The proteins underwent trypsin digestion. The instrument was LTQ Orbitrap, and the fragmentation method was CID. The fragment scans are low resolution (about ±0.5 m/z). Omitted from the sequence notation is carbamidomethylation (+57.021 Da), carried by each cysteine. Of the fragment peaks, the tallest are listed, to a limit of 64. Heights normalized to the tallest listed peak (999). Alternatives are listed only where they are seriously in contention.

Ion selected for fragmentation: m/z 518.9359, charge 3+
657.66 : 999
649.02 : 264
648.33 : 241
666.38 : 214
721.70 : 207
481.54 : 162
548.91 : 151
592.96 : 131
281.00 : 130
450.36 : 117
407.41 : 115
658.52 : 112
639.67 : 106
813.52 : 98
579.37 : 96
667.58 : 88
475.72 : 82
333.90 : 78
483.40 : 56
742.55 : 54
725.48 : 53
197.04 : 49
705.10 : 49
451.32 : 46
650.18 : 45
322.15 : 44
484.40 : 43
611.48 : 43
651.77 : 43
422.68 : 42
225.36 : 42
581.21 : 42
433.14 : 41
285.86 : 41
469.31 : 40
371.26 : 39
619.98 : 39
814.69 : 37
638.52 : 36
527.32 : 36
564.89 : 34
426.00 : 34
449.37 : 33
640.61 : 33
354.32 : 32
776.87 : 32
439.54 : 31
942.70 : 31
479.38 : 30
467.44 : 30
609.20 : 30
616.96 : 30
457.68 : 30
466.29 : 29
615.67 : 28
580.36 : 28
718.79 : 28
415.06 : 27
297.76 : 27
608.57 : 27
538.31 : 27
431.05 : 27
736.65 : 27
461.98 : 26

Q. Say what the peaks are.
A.
ion	m/z
y3	450.36
y4	579.37
y5	666.38
y6	813.52
y6^2+	407.41
y9^2+	592.96
y10^2+	657.66
y11^2+	721.70
y11^3+	481.54
b3	371.26
b6	742.55
b3-NH3	354.32
y10-H2O^2+ or y5-H2O	648.33
y3 iso1	451.32
y4 iso1	580.36
y6 iso1	814.69

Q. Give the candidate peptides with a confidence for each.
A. LKENQEFSEFRK
Reliability: confident

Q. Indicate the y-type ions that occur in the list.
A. y3, y4, y5, y6, y9, y10 and y11.